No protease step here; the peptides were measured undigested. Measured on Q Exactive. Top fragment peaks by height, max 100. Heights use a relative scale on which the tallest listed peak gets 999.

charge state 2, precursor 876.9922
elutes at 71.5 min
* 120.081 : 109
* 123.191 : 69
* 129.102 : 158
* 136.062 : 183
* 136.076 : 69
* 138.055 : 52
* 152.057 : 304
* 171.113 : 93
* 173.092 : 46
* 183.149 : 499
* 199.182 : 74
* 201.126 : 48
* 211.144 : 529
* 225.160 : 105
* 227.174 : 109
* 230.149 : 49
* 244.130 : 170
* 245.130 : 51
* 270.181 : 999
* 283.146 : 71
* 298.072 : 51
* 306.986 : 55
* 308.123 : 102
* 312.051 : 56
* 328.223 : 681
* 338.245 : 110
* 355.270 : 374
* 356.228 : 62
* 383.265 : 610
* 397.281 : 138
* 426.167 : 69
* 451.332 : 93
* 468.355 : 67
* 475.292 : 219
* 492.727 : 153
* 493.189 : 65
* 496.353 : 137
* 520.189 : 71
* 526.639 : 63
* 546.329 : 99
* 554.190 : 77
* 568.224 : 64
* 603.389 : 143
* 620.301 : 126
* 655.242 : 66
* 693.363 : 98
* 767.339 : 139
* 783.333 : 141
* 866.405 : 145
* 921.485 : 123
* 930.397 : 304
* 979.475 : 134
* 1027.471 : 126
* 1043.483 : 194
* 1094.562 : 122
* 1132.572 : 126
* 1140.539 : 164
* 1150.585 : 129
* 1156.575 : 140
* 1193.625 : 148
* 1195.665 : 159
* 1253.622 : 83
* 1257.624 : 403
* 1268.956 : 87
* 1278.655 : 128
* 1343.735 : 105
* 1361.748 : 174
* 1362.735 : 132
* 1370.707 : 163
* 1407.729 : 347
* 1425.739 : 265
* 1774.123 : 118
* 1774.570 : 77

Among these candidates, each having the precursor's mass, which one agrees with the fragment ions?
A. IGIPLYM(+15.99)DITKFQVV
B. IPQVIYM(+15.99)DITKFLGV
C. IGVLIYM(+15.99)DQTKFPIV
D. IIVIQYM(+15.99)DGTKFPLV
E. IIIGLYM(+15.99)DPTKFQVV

Option C.

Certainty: 0.99
Matched peaks:
  328.223 y3
  475.292 y4
  603.389 y5
  1094.562 y9
  1257.624 y10
  1370.707 y11
  171.113 b2
  270.181 b3
  383.265 b4
  496.353 b5
  921.485 b8
  1150.585 b10
  1278.655 b11
  1425.739 b12
  1193.625 y10-CH4SO
  620.301 y10-H2O²⁺
  1132.572 b10-H2O
  1361.748 b12-CH4SO
  1407.729 b12-H2O
  355.270 a4
  468.355 a5
  183.149 internal-PI-CO
  199.182 internal-LI-CO
  211.144 internal-PI
  227.174 internal-LI
  230.149 internal-TK
  245.130 internal-FP
  554.190 internal-YM(+15.99)DQ
  120.081 imm(F)
  136.076 imm(Y)